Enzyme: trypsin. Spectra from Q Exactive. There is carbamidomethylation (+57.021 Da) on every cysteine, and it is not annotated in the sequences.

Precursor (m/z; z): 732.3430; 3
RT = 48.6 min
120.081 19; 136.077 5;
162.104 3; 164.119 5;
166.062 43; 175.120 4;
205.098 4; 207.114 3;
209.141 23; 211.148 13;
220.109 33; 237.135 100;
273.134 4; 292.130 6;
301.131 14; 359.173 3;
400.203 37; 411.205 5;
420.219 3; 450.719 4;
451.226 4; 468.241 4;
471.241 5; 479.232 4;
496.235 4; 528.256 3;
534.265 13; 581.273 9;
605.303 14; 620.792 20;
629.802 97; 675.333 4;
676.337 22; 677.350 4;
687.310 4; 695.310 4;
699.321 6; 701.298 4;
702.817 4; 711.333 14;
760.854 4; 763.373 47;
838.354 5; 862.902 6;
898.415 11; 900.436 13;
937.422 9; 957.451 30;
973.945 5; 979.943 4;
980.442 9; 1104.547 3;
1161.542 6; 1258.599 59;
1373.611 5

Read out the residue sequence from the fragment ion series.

The precursor ion (m/z 732.3430, charge 3+) has a neutral mass of 2194.007 Da.

y-ion series, C-terminus onward, starting at 19.018 (water plus a proton):
y1 175.120: +156.102 = R
y? 420.219: +245.099 = a gap, perhaps M + N
y? 534.265: +114.046 = perhaps N, or G + G
y? 605.303: +71.038 = A
y? 676.337: +71.034 = A
y? 763.373: +87.036 = S
y? 900.436: +137.063 = H
y? 957.451: +57.015 = G
y? 1161.542: +204.091 = a gap, perhaps F + G
y? 1258.599: +97.057 = P
y? 1373.611: +115.012 = D
Remaining mass between the last y ion and MH+: 821.40 = a gap of unknown composition

b ions: N-terminus first, starting mass one proton (1.007):
b2 237.135: +236.128 = a gap, perhaps H + V
b3 400.203: +163.068 = Y
b4 471.241: +71.038 = A
b5 528.256: +57.015 = G
b6 675.333: +147.077 = F
b8 937.422: +262.089 = a gap, perhaps D + F, or M + M

Joining the ladders at b 675.333 and y 1373.611: 147.08 = F

From these steps alone: {236.128}YAGFFDP{204.091}GHSAA{114.046}{245.099}R.

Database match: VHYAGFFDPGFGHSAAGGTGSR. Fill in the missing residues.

- VH: calculated 236.127, observed 236.128
- GF: calculated 204.090, observed 204.091
- GG: calculated 114.043, observed 114.046
- TGS: calculated 245.101, observed 245.099
Its calculated mass is 2193.998 Da, and the precursor gives 2194.007.

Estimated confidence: very strong
Fragment ions:
F immonium: 120.081
Y immonium: 136.077
y1: 175.120
int GF: 205.098
a2: 209.141
b2: 237.135
int HY-CO: 273.134
int YAG: 292.130
int HY: 301.131
int PGFG: 359.173
b3: 400.203
y4: 420.219
y10^2: 450.719
b4: 471.241
y11^2: 479.232
int PGFGH: 496.235
b5: 528.256
y6: 534.265
y13^2: 581.273
y7: 605.303
y14-H2O^2: 620.792
y14^2: 629.802
b6: 675.333
y8: 676.337
y15^2: 687.310
y21^3: 699.321
y16^2: 760.854
y9: 763.373
y18^2: 862.902
y19^2: 898.415
y10: 900.436
b8: 937.422
y11: 957.451
y20^2: 979.943
y20^2 13C: 980.442
y13: 1161.542
y14: 1258.599
y15: 1373.611